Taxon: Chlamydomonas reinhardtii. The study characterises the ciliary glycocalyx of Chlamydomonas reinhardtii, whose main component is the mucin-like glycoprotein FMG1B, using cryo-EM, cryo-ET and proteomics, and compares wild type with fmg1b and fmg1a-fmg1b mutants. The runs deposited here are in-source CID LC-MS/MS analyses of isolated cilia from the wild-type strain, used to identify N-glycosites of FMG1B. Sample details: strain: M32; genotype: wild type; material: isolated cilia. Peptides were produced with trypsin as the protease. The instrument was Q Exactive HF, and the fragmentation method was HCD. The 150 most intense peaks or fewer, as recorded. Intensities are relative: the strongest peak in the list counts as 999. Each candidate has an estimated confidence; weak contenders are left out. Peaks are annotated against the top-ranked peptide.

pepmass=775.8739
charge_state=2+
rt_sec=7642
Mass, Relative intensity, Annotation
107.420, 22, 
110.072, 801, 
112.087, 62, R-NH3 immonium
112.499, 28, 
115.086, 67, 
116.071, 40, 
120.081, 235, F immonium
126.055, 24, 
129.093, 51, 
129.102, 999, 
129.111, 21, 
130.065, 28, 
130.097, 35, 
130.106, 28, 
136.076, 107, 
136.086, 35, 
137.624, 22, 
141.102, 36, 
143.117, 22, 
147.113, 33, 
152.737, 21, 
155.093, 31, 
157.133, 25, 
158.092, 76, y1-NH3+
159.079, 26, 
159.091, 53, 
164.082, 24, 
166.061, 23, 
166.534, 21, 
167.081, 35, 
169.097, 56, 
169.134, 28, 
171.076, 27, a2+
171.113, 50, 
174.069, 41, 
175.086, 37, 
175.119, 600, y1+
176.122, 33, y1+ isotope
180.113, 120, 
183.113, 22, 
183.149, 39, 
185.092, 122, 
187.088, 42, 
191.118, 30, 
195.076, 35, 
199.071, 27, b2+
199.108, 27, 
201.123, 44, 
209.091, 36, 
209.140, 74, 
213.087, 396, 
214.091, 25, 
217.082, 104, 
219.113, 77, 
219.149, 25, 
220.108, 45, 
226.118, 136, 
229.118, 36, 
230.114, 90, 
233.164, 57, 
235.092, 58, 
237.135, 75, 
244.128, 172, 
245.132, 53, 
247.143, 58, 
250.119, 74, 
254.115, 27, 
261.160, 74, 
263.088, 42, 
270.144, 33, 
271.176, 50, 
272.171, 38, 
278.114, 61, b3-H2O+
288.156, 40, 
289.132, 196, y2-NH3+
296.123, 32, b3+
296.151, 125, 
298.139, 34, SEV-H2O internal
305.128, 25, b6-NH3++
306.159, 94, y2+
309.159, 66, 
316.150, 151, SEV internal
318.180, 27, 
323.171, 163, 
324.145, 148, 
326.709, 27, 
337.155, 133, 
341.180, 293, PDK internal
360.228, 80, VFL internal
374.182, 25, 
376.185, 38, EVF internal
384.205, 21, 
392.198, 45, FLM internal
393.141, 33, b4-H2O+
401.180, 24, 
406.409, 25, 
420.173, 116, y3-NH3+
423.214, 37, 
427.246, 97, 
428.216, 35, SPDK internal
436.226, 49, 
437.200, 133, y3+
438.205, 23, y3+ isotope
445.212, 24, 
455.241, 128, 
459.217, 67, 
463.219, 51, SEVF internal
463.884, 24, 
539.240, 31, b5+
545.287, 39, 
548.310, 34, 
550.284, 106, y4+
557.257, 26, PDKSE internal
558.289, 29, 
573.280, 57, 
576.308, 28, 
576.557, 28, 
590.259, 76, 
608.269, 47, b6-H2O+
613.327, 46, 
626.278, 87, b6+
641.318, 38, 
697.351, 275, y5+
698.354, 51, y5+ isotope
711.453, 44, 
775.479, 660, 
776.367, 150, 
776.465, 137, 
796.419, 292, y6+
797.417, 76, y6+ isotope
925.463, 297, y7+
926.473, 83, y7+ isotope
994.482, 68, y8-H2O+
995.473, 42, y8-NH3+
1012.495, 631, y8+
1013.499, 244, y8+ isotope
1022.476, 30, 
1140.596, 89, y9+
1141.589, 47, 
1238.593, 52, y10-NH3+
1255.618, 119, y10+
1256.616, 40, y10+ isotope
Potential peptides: {"[Gln->pyro-Glu]-QSPDKSEVFLMMR": "high"}
Modified residues: cyclisation to pyroglutamate on the N-terminus
Molecular formula: C67H107N17O21S2
Calculated mass: 1549.7269 Da
Precursor error: +4.1 ppm
Share of listed intensity explained: 39%
Cleavages seen: 11 of 12
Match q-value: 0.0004
Precursor neutral mass: 1549.733 Da
Order not shown by the fragments: Q1-S2